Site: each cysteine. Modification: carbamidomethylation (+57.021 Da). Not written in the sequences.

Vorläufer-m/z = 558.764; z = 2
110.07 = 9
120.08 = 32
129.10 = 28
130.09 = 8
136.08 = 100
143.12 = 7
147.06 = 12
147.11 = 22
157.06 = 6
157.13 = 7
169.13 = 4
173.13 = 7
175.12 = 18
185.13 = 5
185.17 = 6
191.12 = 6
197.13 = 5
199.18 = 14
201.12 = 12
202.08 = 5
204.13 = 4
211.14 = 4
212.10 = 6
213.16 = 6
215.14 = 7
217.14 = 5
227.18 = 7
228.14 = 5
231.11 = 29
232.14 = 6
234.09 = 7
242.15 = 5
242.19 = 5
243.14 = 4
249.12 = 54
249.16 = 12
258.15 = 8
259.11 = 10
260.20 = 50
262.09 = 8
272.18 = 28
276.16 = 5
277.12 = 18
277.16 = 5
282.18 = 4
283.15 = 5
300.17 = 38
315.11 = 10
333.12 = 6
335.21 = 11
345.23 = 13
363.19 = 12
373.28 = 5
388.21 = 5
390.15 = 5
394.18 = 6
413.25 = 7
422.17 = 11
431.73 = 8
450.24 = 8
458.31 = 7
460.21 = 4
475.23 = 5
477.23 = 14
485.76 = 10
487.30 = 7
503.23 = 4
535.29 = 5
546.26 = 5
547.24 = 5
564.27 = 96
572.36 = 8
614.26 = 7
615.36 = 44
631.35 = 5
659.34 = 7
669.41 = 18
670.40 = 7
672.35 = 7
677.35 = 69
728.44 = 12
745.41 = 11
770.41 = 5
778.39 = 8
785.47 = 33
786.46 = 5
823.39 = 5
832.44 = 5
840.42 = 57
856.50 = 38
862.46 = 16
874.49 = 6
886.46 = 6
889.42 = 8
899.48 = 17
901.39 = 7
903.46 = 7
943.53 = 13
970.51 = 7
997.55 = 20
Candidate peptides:
#1 EFYLSNSEK, probability 0.99
Calculated monoisotopic mass: 1115.5135 Da | Intensity explained: 41% | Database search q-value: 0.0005 | Observed mass: 1115.513 Da | Residues the ladder does not order: E1-F2
Annotation: 136.08 (immonium Y), 564.27 (y5+), 677.35 (y6+), 840.42 (y7+), 249.12 (a2+), 120.08 (immonium F), 129.10 (y1-H2O+), 147.11 (y1+), 277.12 (b2+), 477.23 (y4+), 363.19 (y3+), 422.17 (b3-H2O+), 259.11 (b2-H2O+), 258.15 (y2-H2O+), 130.09 (y1-NH3+), 659.34 (y6-H2O+), 547.24 (y5-NH3+), 276.16 (y2+), 823.39 (y7-NH3+), 546.26 (y5-H2O+), 460.21 (y4-NH3+)

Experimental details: The biological material was derived from Homo sapiens. Recorded for this sample: strain: HEK-293T; material: cells; genotype: Flag-CDK4 overexpression; treatment: anti-Flag immunoprecipitation; time: 48 h after transfection; extract: Flag M2-agarose pull-down, SDS-PAGE. Protein digestion was performed with trypsin. The mass spectrometer used was Orbitrap Fusion Lumos, with HCD as the fragmentation method.